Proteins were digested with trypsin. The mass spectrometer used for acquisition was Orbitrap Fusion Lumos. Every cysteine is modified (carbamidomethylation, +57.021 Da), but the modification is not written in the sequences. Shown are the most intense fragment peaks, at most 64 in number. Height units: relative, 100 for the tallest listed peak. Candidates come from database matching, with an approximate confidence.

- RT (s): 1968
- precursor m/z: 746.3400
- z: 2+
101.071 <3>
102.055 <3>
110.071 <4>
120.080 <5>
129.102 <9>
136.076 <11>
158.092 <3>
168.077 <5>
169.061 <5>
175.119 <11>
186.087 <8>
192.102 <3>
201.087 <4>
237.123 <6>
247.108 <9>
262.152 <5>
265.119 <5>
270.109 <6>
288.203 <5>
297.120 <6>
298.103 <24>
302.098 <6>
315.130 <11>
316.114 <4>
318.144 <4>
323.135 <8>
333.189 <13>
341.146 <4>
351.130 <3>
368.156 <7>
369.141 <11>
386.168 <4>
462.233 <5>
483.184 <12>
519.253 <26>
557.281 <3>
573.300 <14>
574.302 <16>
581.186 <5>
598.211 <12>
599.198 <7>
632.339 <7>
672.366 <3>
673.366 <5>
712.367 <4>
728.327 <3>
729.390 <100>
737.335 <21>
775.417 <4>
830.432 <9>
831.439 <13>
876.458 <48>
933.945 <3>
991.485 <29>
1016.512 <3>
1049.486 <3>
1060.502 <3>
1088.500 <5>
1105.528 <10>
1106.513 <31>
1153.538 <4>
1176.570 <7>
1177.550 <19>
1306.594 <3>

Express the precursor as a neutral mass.
By the relation M = (m/z − 1.00728) × 2, M is 1490.665 Da.

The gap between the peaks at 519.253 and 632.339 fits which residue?
Taking the difference yields 113.086, in agreement with leucine or isoleucine (L/I), residue mass 113.084.

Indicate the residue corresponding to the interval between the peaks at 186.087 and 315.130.
That is a gap of 129.043, so it matches glutamate (E) (residue mass 129.043).

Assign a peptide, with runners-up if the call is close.
QGEAN(+0.98)DFPIGEASR - almost certain

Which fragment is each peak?
175.119 is y1 +R, 262.152 is y2 +S, 333.189 is y3 +A, 462.233 is y4 +E, 519.253 is y5 +G, 632.339 is y6 +I, 729.390 is y7 +P, 876.458 is y8 +F, 991.485 is y9 +D, 1106.513 is y10 +N(+0.98), 1177.550 is y11 +A, 1306.594 is y12 +E, 186.087 is b2 +QG, 315.130 is b3 +E, 386.168 is b4 +A, 712.367 is y7-NH3, 1088.500 is y10-H2O, 168.077 is b2-H2O, 169.061 is b2-NH3, 297.120 is b3-H2O, 298.103 is b3-NH3, 368.156 is b4-H2O, 369.141 is b4-NH3, 483.184 is b5-H2O, 598.211 is b6-H2O, 599.198 is b6-NH3, 101.071 is a1, 158.092 is a2, 737.335 is parent-H2O++, 201.087 is int. EA, 302.098 is int. AN(+0.98)D, 316.114 is int. EAN(+0.98), 102.055 is immonium E, 120.080 is immonium F